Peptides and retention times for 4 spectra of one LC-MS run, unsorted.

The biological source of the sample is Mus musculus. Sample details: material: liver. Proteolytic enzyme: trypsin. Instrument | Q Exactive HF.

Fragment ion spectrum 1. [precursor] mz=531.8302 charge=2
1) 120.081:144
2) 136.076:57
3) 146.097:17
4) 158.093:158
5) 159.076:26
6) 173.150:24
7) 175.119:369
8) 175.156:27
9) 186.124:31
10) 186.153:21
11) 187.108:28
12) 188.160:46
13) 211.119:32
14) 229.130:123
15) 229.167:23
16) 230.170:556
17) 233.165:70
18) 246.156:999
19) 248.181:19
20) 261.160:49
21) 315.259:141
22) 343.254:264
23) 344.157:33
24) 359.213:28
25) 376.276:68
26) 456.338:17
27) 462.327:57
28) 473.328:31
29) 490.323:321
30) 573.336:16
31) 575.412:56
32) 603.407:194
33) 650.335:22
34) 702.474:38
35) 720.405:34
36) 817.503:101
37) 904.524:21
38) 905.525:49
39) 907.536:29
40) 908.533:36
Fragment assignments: imm F (120.081), y1-NH3 (158.093), y1 (175.119), y2-NH3 (229.130), cleaved tag (230.170), internal FI-CO (233.165), y2 (246.156), internal FI (261.160), a1 (315.259), b1 (343.254), y3-NH3 (344.157), a2 (462.327), b2 (490.323), y5 (573.336), a3 (575.412), b3 (603.407), b4 (702.474), y6 (720.405), b5 (817.503)
Ranked matches:
1. (tmt)-LFIVDAR [firm, 99%]
Retention time: 74.1 min

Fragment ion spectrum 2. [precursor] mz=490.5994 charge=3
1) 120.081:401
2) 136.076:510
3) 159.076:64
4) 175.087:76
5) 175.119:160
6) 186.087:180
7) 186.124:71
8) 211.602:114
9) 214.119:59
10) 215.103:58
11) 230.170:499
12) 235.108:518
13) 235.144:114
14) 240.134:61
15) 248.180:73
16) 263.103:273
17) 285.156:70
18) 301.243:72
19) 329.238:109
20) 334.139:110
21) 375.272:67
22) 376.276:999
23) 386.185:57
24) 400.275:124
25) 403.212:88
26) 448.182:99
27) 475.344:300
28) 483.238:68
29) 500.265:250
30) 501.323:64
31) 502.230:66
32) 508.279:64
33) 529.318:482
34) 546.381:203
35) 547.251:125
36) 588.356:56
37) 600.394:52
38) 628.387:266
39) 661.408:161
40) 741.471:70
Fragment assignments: imm F (120.081), imm Y (136.076), internal AN (186.087), internal NV-CO (186.124), internal NV (214.119), internal VD (215.103), cleaved tag (230.170), a2 (235.108), b2 (263.103), internal ANV (285.156), b3 (334.139), y1 (376.276), b4 (448.182), y2 (475.344), y3 (546.381), b5 (547.251), y4 (661.408)
Ranked matches:
1. DFANVYVDAVK(tmt) [firm, 99%]
Retention time: 77.0 min

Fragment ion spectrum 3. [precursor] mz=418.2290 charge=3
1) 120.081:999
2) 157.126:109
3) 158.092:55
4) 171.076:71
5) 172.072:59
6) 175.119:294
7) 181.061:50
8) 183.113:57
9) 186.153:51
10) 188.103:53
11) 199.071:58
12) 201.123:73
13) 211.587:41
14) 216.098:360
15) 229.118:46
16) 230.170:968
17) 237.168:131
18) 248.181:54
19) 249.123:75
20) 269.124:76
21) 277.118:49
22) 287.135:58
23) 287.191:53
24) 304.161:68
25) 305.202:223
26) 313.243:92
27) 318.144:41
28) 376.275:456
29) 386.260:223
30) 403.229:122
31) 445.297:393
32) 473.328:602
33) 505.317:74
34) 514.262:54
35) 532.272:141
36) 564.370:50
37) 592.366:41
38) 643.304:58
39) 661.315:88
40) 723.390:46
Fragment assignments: imm F (120.081), y1-NH3 (158.092), y1 (175.119), cleaved tag (230.170), y2-NH3 (287.135), y2 (304.161), y3 (403.229), b2 (445.297), y4-H2O (514.262), y4 (532.272), a3 (564.370), b3 (592.366), y5-H2O (643.304), y5 (661.315)
Ranked matches:
1. SK(tmt)FEEVER [firm, 99%]
Retention time: 33.1 min

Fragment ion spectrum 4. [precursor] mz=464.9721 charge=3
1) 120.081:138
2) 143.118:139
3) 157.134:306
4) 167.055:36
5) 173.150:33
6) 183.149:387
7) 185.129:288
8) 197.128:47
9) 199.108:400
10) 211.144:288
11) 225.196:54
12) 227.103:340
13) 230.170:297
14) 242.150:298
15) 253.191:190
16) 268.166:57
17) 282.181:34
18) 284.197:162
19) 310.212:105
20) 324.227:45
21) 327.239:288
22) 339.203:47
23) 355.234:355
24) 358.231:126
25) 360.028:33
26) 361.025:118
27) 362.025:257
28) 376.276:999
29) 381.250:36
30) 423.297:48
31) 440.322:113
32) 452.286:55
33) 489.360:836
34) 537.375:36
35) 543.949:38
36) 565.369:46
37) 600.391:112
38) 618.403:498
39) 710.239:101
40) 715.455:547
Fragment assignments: a2 (157.134), internal IP-CO (183.149), b2 (185.129), internal PE-CO (199.108), internal IP (211.144), internal PE (227.103), cleaved tag (230.170), internal ALG (242.150), internal GIP (268.166), internal LGI (284.197), internal IPL (324.227), a4 (327.239), b4 (355.234), y4²⁺ (358.231), y1 (376.276), internal LGIP (381.250), y2 (489.360), a6 (537.375), b6 (565.369), y3-H2O (600.391), y3 (618.403), y4 (715.455)
Ranked matches:
1. IALGIPLPEIK(tmt) [firm, 98%]
Retention time: 92.1 min